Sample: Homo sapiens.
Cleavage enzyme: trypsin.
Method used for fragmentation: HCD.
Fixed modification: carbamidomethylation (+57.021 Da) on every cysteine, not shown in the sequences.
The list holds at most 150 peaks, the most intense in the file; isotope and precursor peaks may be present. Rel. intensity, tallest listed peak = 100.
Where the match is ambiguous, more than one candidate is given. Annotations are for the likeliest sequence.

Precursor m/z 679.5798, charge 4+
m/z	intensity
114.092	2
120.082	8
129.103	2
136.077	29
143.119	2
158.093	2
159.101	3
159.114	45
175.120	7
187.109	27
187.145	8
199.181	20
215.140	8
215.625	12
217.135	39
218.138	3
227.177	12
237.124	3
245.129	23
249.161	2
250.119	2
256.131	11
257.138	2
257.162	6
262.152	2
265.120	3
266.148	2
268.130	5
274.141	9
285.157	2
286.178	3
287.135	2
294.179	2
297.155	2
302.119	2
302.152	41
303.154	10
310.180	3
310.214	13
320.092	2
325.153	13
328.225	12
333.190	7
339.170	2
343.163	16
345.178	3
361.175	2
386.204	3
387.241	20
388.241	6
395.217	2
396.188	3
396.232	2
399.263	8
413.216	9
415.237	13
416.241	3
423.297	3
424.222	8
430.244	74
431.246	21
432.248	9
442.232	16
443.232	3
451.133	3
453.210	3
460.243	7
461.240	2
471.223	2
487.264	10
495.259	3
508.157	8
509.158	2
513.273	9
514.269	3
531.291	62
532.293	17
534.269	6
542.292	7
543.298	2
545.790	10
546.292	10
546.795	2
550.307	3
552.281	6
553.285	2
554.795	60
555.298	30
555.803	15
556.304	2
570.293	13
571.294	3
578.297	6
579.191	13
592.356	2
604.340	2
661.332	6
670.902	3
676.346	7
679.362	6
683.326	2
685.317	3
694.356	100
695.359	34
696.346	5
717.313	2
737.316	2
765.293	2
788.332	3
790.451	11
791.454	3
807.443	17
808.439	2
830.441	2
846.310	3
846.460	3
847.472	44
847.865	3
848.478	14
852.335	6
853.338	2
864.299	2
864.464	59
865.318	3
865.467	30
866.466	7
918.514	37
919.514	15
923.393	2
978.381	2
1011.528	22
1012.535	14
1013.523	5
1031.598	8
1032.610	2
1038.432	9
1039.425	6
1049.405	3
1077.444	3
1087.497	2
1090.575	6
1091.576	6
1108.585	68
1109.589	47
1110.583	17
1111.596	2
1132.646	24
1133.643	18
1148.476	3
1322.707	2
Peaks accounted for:
* 120.082 = imm. F
* 136.077 = imm. Y
* 158.093 = y1-NH3
* 159.114 = a2
* 175.120 = y1
* 187.109 = b2
* 215.625 = y4^2
* 217.135 = int(PF-CO)
* 218.138 = int(PF-CO) isotope
* 237.124 = int(YT-CO)
* 245.129 = int(PF)
* 256.131 = b3-H2O
* 262.152 = y2
* 265.120 = int(YT)
* 266.148 = y5^2
* 274.141 = b3
* 285.157 = int(AGGV)
* 287.135 = int(TAGG)
* 302.152 = int(PFG)
* 303.154 = int(PFG) isotope
* 320.092 = int(GM[+15.9949]D)
* 333.190 = y3
* 339.170 = y6-NH3^2
* 343.163 = b4-H2O
* 345.178 = int(SSVA)
* 361.175 = b4
* 395.217 = y7-H2O^2
* 413.216 = y4-NH3
* 415.237 = int(PFGL)
* 416.241 = int(PFGL) isotope
* 424.222 = y8-NH3^2
* 430.244 = y4
* 431.246 = y4 isotope
* 432.248 = a5
* 442.232 = b5-H2O
* 443.232 = b5-H2O isotope
* 451.133 = int(MGM[+15.9949]D)
* 460.243 = b5
* 471.223 = int(PSTAGG)
* 513.273 = b6-H2O
* 514.269 = y5-NH3
* 531.291 = y5
* 532.293 = y5 isotope
* 545.790 = y10-H2O^2
* 546.292 = y10-H2O^2 isotope
* 546.795 = y10-H2O^2 2nd isotope
* 554.795 = y10^2
* 555.298 = y10^2 isotope
* 555.803 = y10^2 2nd isotope
* 556.304 = y10^2 3rd isotope
* 570.293 = b7-H2O
* 571.294 = b7-H2O isotope
* 578.297 = int(PFGLY)
* 676.346 = y6-H2O
* 694.356 = y6
* 695.359 = y6 isotope
* 807.443 = y7
* 846.460 = y8-H2O
* 864.464 = y8
* 865.467 = y8 isotope
* 866.466 = y8 2nd isotope
* 923.393 = b10
* 1011.528 = y9
* 1012.535 = y9 isotope
* 1038.432 = b11
* 1090.575 = y10-H2O
* 1091.576 = y10-H2O isotope
* 1108.585 = y10
* 1109.589 = y10 isotope
* 1110.583 = y10 2nd isotope
* 1111.596 = y10 3rd isotope
Possible peptides:
#1 SVSSVAGMGM[+15.9949]DPSTAGGVPFGLYTPASR 55%
#2 SVSSVAGM[+15.9949]GMDPSTAGGVPFGLYTPASR 45%
Protein match: E3 ubiquitin-protein ligase ZNRF1 (ZNRF1, Q8ND25)
Position in protein: 50-77
Organism: Homo sapiens
Neutral mass: 2714.290 Da